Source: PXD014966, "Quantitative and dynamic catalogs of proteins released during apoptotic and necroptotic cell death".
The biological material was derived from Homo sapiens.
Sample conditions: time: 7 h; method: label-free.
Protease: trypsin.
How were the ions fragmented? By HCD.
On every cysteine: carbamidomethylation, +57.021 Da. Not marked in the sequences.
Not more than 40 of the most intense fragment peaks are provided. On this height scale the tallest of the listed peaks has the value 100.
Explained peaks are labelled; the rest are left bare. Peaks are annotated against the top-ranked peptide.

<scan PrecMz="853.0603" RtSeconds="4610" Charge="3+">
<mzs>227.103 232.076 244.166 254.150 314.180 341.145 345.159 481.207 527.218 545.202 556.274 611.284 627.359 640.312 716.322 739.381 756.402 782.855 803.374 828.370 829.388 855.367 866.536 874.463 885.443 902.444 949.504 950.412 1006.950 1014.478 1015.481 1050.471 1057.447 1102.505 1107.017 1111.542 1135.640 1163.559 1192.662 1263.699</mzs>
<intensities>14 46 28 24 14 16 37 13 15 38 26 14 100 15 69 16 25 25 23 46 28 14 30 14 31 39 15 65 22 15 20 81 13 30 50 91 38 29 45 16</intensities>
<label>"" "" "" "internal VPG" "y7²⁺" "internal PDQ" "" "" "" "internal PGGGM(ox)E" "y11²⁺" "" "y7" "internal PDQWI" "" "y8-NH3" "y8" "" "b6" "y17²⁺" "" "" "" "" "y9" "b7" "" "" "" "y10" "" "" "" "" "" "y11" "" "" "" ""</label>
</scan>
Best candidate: YPDQWIVPGGGM(ox)EPEEEPGGAAVR
Probability: 0.90
Lower-ranked matches: none found
Matched intensity: 40% | Backbone bonds with an ion: 7 of 23 | Neutral mass: 2556.159 Da | Order not fixed by the main ion series: Y1-I6, P8-E13, P18-R24